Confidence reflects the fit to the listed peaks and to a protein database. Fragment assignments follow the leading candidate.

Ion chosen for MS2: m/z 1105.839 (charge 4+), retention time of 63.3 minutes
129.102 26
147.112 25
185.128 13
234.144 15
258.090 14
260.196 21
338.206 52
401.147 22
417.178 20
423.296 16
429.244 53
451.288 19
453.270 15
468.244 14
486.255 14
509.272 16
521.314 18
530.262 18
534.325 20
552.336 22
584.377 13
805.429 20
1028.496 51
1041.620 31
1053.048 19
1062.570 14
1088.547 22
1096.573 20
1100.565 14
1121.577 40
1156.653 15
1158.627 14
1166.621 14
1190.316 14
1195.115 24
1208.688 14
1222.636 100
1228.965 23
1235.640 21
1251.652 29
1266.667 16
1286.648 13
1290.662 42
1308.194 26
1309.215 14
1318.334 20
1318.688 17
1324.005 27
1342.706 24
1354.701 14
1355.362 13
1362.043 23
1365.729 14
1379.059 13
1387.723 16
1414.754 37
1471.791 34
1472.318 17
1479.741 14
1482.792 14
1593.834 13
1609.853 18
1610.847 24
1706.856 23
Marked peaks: 147.112 y1, 260.196 y2, 584.377 y5, 1041.620 y9, 521.314 y9++, 1156.653 y10, 1342.706 y12, 1053.048 y18++, 1121.577 y19++, 1195.115 y20++, 1251.652 y21++, 1308.194 y22++, 1414.754 y25++, 1266.667 y33+++, 1324.005 y35+++, 338.206 b3, 451.288 b4, 552.336 b5, 1222.636 b11, 1479.741 b13, 1706.856 b16, 1158.627 b21++, 1354.701 b36+++, 1387.723 b37+++, 129.102 y1-H2O, 534.325 b5-H2O, 423.296 a4, 258.090 internal PC[+57.0215]
Possible peptides:
1. [-17.0265]-QLLLTADDRVNPC[+57.0215]IGGVILFHETLYQKADDGRPFPQVIK [near certain, 99%]
Modified residues: cyclisation to pyroglutamate on the N-terminus and carbamidomethylation on C13; Elemental formula: C200H315N53O58S; Intensity explained: 50%; From protein: Fructose-bisphosphate aldolase A (ALDOA, P04075); Location: 61-99; Organism: Homo sapiens; Observed mass: 4419.327 Da; Stretches of unproven order: Q1-L3, D7-N11, P12-C13, E22-K27, A28-D29, G31-F34, P35-Q36

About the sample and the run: Source species: Homo sapiens. Sample conditions: clinical group: histologically normal; time: fetal; material: heart; extract: basic reversed-phase peptide fractionation; method: basic reversed-phase fractionation, LTQ Orbitrap Elite; fraction: 16. Protease: trypsin. Tandem mass spectra were obtained by HCD.